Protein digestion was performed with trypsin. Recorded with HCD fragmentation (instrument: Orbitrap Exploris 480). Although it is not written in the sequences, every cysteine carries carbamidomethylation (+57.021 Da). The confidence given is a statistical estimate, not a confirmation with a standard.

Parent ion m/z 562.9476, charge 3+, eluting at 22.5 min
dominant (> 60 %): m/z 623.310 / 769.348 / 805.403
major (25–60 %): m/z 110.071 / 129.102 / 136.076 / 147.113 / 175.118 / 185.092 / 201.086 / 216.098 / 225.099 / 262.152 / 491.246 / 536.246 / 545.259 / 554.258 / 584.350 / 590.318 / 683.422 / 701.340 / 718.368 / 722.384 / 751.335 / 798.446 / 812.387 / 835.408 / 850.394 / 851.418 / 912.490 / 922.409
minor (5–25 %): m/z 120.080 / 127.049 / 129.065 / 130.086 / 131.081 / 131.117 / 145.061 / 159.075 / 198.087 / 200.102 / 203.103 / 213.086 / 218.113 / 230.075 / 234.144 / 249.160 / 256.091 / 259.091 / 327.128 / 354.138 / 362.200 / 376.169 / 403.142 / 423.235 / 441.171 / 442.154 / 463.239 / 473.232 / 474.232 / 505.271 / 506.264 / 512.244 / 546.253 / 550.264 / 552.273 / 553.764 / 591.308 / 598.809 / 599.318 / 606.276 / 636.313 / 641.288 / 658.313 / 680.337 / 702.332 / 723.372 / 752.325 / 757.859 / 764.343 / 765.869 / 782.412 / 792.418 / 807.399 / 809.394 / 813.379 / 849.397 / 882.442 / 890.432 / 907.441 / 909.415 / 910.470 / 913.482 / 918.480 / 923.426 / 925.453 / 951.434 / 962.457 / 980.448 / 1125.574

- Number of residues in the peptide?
  Residue count: 15.

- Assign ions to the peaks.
  110.071: H immonium
129.102: y1-H2O
130.086: y1-NH3
147.113: y1
225.099: b2
234.144: y2
354.138: b3
362.200: y3
376.169: b7-H2O(2+)
441.171: b4
473.232: y4-H2O
491.246: y4
536.246: b5-H2O
554.258: b5
590.318: y5
598.809: b11(2+)
641.288: b6
701.340: y6-NH3
718.368: y6
723.372: y13-NH3(2+)
751.335: b7-H2O
752.325: b7-NH3
769.348: b7
805.403: y7
882.442: b8
918.480: y8
951.434: b9-H2O

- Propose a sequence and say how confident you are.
  1. SHESISQLSQVEQSK, probability 99%